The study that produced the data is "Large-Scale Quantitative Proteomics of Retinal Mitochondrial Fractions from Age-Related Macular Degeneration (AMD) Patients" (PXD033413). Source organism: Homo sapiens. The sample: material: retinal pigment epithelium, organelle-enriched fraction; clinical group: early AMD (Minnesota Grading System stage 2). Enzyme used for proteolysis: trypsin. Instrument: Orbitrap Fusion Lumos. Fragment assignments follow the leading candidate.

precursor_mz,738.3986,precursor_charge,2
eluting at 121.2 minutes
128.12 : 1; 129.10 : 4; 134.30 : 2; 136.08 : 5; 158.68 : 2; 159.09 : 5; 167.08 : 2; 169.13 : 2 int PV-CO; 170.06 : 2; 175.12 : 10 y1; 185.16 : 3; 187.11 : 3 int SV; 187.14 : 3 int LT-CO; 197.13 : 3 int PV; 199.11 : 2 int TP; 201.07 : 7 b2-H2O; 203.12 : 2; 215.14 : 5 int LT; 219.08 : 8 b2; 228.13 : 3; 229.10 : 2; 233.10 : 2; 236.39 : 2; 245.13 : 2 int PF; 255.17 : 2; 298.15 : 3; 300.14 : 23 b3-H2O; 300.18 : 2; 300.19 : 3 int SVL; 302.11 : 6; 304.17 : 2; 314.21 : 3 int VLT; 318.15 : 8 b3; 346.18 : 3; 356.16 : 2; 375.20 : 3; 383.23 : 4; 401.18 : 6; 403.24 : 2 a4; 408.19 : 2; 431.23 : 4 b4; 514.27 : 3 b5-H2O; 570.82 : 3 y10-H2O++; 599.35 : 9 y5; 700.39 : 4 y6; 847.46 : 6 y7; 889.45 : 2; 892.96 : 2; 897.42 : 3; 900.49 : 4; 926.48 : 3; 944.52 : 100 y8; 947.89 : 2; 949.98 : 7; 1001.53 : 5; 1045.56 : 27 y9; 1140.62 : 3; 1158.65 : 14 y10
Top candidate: MSVLTPFTPVIDR (prob. 0.99)
Modifications: none
Formula: C67H110N16O19S
Calculated monoisotopic mass: 1474.7854 Da
Error: -1.9 ppm
Intensity explained: 72%
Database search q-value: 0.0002
Organism: Homo sapiens
Specificity: one end was not made by the enzyme